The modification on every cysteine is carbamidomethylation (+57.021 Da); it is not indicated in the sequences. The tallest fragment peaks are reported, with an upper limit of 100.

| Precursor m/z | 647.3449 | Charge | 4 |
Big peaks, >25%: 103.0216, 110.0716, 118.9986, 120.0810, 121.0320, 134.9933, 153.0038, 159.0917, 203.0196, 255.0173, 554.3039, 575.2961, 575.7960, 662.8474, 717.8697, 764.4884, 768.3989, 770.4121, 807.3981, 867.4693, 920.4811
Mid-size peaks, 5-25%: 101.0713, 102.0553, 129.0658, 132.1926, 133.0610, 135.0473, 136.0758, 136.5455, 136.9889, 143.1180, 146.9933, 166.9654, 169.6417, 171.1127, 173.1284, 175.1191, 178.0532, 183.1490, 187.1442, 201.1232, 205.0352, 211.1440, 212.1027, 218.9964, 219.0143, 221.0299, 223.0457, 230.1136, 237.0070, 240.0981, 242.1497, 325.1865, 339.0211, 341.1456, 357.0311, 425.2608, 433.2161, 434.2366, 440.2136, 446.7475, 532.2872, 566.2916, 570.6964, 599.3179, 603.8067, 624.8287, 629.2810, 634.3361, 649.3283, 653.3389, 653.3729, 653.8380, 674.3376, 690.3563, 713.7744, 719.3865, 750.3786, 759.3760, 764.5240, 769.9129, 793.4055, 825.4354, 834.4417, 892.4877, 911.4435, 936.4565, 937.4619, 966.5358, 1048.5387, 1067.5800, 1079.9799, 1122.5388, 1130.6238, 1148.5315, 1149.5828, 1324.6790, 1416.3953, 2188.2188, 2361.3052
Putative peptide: LDRTYTGLQTLGAETVVDVELHR
Estimated confidence: almost certain, 99%
Modifications: none
Chemical formula: C112H184N32O38
Bond coverage: 16 of 22
Protein: YEATS domain-containing protein 2 (YEATS2, Q9ULM3)
Protein positions: 309-331
Species: Homo sapiens
Precursor neutral mass: 2585.350 Da
Annotation: immonium Q = 101.0713, immonium E = 102.0553, immonium H = 110.0716, immonium Y = 136.0758, y1 = 175.1191, a2 = 201.1232, int LGA = 242.1497, y3 = 425.2608, y7(2+) = 434.2366, y4 = 554.3039, b10-H2O(2+) = 566.2916, b10(2+) = 575.2961, b10(2+) 13C = 575.7960, y11(2+) = 634.3361, b5 = 649.3283, y5 = 653.3729, y12-H2O(2+) = 653.8380, y12(2+) = 662.8474, y13(2+) = 719.3865, b6 = 750.3786, y6 = 768.3989, y14(2+) = 769.9129, b7 = 807.3981, y15-NH3(2+) = 825.4354, y7 = 867.4693, a8 = 892.4877, b8 = 920.4811, y8 = 966.5358, b9 = 1048.5387, y9 = 1067.5800, b10 = 1149.5828, y12 = 1324.6790

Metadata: Sample species: Homo sapiens. Enzyme: trypsin. Fragmentation type: HCD.